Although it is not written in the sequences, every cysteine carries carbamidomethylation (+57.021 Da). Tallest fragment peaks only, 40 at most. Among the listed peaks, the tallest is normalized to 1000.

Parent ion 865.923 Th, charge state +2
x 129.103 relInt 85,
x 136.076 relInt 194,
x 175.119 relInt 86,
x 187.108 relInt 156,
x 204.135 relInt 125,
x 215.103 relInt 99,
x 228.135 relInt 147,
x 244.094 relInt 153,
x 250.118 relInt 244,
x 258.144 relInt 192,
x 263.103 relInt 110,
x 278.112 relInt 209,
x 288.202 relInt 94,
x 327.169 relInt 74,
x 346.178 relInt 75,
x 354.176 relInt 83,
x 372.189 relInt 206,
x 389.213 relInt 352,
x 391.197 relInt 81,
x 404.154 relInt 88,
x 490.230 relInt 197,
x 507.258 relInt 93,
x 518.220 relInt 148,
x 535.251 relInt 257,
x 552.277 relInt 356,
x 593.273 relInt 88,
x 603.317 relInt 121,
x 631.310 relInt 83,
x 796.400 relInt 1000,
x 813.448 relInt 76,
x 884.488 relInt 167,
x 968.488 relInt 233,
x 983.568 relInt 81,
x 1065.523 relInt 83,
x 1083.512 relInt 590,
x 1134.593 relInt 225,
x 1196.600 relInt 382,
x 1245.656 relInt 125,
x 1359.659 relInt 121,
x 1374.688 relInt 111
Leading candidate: SGINYIDTAPFYGQGK 99%
PTMs: none | Theoretical neutral mass: 1729.8312 Da | Stretches of unproven order: S1-I3, T8-A9, P10-F11, G13-Q14, G15-K16
Explained peaks: 796.400 y7, 1083.512 y10, 1196.600 y11, 552.277 y5, 389.213 y4, 535.251 b5, 250.118 internal NY-CO, 968.488 y9, 278.112 internal NY, 372.189 b4, 136.076 imm Y, 258.144 b3, 187.108 y2-NH3, 518.220 b5-NH3, 228.135 internal IN, 204.135 y2, 1359.659 y12, 507.258 a5, 593.273 internal PFYGQ, 129.103 y1-H2O, 631.310 b6-NH3, 354.176 b4-H2O, 391.197 internal INY

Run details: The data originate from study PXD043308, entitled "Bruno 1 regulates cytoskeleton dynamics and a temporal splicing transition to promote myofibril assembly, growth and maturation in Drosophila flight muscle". Sampled organism(s): Drosophila melanogaster. Conditions of this sample: material: flight muscle. Digest: trypsin. The mass spectrometer used was Q Exactive HF, with HCD as the fragmentation method.